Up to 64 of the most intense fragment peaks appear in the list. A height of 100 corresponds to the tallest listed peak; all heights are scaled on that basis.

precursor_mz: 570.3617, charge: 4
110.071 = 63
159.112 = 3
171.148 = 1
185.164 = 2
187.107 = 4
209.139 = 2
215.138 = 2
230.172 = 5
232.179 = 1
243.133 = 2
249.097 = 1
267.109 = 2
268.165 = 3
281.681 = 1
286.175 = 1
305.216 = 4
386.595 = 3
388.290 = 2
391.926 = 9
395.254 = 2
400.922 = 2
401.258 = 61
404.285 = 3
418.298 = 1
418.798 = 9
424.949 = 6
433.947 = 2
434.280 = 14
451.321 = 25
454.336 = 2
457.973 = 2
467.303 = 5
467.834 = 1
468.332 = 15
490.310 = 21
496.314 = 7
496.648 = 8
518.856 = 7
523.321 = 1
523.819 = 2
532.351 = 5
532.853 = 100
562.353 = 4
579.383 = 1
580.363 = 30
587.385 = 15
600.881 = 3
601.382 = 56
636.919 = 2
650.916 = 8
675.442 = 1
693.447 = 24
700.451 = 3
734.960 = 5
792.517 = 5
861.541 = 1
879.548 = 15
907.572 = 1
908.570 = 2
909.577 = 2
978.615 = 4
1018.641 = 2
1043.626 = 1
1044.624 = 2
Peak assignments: 451.321 = y1; 580.363 = y2; 693.447 = y3; 792.517 = y4; 879.548 = y5; 978.615 = y6; 404.285 = b1; 418.798 = b2++; 468.332 = b3++; 532.853 = b4++; 601.382 = b5++; 401.258 = b5+++; 650.916 = b6++; 434.280 = b6+++; 700.451 = b7++; 467.303 = b7+++; 496.314 = b8+++; 562.353 = y2-H2O; 281.681 = y2-H2O++; 675.442 = y3-H2O; 861.541 = y5-H2O; 734.960 = b8-H2O++; 159.112 = int. VS-CO; 187.107 = int. VS; 215.138 = int. LE-CO; 243.133 = int. LE; 249.097 = int. EH-H2O; 267.109 = int. EH; 268.165 = int. VVS-H2O; 286.175 = int. VVS; 110.071 = imm(H); 305.216 = intact tag; 496.648 = b8+++ iso1
Top hit: (+304.21)-VK(+304.21)VEHVVSVLEK(+304.21) (99%)
Modifications: a TMTpro tag on the N-terminus, a TMTpro tag on K2 and a TMTpro tag on K12; Elemental formula: C86[13C]21H183N19[15N]6O27; Mass error: -2.8 ppm; Protein match: UDP-glucose:glycoprotein glucosyltransferase 1 (UGGT1, Q9NYU2); Location: 584-595; Species: Homo sapiens; Neutral mass: 2277.418 Da; Stretches of unproven order: none

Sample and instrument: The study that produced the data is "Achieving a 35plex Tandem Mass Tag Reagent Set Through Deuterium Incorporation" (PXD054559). The sample is from Homo sapiens. The sample: material: cells. Enzyme used for proteolysis: trypsin. The data were collected using HCD fragmentation.